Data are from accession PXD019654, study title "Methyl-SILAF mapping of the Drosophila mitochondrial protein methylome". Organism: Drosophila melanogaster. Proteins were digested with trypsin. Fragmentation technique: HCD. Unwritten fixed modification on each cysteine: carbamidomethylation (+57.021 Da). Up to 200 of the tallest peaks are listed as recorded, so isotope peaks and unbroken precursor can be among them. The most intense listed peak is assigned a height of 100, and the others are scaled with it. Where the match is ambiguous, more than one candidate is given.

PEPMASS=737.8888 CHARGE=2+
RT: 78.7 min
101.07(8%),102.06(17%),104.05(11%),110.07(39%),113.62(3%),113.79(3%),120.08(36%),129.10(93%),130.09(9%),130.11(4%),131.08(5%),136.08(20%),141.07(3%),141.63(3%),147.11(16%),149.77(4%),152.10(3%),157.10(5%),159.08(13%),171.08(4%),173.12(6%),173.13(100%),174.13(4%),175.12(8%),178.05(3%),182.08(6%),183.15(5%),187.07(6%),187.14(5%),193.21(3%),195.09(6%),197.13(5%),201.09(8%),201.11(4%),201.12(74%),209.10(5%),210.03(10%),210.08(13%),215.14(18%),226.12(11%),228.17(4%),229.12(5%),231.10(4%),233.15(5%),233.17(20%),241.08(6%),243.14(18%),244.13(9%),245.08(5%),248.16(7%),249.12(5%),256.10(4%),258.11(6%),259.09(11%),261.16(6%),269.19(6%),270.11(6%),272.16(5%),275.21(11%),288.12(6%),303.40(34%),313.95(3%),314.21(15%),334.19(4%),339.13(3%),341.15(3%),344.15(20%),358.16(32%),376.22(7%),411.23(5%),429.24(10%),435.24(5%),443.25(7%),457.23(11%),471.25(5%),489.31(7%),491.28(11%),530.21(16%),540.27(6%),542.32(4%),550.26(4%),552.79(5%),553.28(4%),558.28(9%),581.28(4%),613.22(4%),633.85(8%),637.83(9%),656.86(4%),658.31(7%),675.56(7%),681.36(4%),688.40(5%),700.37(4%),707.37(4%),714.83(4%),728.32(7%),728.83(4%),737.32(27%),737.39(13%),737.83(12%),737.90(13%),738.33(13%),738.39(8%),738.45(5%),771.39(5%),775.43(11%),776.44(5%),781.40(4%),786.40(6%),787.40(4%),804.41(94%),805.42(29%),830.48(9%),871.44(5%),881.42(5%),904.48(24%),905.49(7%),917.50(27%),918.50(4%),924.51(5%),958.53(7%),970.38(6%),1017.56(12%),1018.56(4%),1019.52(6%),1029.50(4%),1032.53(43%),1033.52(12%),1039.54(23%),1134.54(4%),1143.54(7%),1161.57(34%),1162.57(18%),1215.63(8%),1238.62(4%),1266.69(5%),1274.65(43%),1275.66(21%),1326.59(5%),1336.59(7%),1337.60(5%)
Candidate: TVLEDLPSETDKK, 99%
Mods: none; Precursor error: +4.6 ppm; Matched intensity: 48%; Backbone bonds with an ion: 9 of 12; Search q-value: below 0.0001; Protein: GH05406p (mRpS30, Q9VXP3); Organism: Drosophila melanogaster; Neutral mass: 1473.763 Da
What each peak is: 102.06 E immonium | 129.10 y1-H2O | 130.09 y1-NH3 | 130.11 y1-H2O M+1 | 147.11 y1 | 173.13 a2 | 174.13 a2 M+1 | 201.12 b2 | 275.21 y2 | 314.21 b3 | 358.16 internal LED | 443.25 b4 | 457.23 internal VLED | 471.25 internal LEDL | 491.28 y4 | 530.21 internal PSETD | 540.27 b5-H2O | 558.28 b5 | 637.83 y11++ | 658.31 internal PSETDK | 707.37 y6 | 786.40 y7-H2O | 787.40 y7-H2O M+1 | 804.41 y7 | 805.42 y7 M+1 | 917.50 y8 | 918.50 y8 M+1 | 1032.53 y9 | 1033.52 y9 M+1 | 1161.57 y10 | 1162.57 y10 M+1 | 1274.65 y11 | 1275.66 y11 M+1